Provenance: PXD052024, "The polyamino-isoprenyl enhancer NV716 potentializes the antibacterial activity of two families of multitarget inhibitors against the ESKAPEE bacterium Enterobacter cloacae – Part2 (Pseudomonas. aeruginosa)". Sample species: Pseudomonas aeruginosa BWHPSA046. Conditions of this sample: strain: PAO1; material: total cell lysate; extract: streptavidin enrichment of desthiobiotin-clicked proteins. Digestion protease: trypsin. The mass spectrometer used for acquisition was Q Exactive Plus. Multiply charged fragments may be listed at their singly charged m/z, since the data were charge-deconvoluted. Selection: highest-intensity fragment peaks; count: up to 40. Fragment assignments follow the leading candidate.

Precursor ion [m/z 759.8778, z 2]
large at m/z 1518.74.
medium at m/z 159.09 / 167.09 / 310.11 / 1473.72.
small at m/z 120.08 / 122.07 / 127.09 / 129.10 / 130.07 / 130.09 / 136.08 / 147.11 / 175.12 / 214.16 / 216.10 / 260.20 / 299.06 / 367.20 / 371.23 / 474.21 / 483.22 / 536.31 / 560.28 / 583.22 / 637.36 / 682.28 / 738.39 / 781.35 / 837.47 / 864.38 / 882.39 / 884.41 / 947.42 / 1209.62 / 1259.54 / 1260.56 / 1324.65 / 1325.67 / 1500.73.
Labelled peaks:
| m/z | ion |
|---|---|
| 147.11 | y1 |
| 260.20 | y2 |
| 536.31 | y4 |
| 637.36 | y5 |
| 738.39 | y6 |
| 837.47 | y7 |
| 1209.62 | y11 |
| 1324.65 | y12 |
| 310.11 | b2 |
| 583.22 | b5 |
| 682.28 | b6 |
| 781.35 | b7 |
| 882.39 | b8 |
| 1259.54 | b11 |
| 129.10 | y1-H2O |
| 130.09 | y1-NH3 |
| 371.23 | y3-H2O |
| 864.38 | b8-H2O |
| 483.22 | b9-H2O++ |
| 167.09 | a1 |
| 1518.74 | p |
| 120.08 | F immonium |
Putative peptide: H[+57.0215]DSGEVVTTFELK, about even; or [+57.0215]-HDSGEVVTTFELK, less likely; or HD[+57.0215]SGEVVTTFELK, less likely
Protein's organism: Pseudomonas aeruginosa